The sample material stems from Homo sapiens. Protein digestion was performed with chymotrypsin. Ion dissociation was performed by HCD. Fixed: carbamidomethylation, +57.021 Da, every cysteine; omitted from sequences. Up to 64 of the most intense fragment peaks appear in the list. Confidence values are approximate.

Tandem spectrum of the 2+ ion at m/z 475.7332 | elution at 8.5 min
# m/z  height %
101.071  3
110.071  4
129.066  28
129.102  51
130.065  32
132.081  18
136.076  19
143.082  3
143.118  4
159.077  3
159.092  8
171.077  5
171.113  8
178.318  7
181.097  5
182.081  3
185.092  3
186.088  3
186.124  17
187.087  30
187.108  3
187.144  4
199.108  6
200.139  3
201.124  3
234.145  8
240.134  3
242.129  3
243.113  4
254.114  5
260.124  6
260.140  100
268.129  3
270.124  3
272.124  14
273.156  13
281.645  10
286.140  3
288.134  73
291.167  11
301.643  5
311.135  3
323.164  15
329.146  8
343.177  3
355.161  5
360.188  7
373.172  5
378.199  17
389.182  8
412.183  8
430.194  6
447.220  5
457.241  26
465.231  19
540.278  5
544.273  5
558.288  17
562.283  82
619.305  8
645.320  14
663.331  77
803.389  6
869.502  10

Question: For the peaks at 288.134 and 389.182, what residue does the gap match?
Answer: Subtraction gives 101.048, which matches the residue mass of threonine (T) (101.048).

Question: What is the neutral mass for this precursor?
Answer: From (m/z − 1.00728) × 2 we get 949.452 Da.

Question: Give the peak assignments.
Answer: a2 260.14; y6 562.28; y7 663.33; b2 288.13; internal-PSSGK 457.24; y5 465.23; y4 378.20; internal-GK 186.12; y7-H2O²⁺ 323.16; internal-PSS 272.12; y7-H2O 645.32; y3-H2O 273.16; y3 291.17; y6²⁺ 281.65; y2 234.15; W immonium 159.09; b3 389.18; internal-PSSG 329.15; internal-TP-CO 171.11; y4-H2O 360.19; internal-TP 199.11; internal-PSS-H2O 254.11; y6-H2O 544.27; internal-TPSS 373.17; internal-TP-H2O 181.10; y5-H2O 447.22; b2-H2O 270.12; internal-TPS 286.14; internal-PS 185.09; internal-TPS-H2O 268.13

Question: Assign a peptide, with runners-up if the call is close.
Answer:
1. TWTPSSGKS (confidence 99%)

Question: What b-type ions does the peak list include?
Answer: b2 and b3.

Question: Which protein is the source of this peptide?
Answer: Immunoglobulin alpha-2 heavy chain (P0DOX2), residues 263 to 271; number of other genes with the same peptide: 2.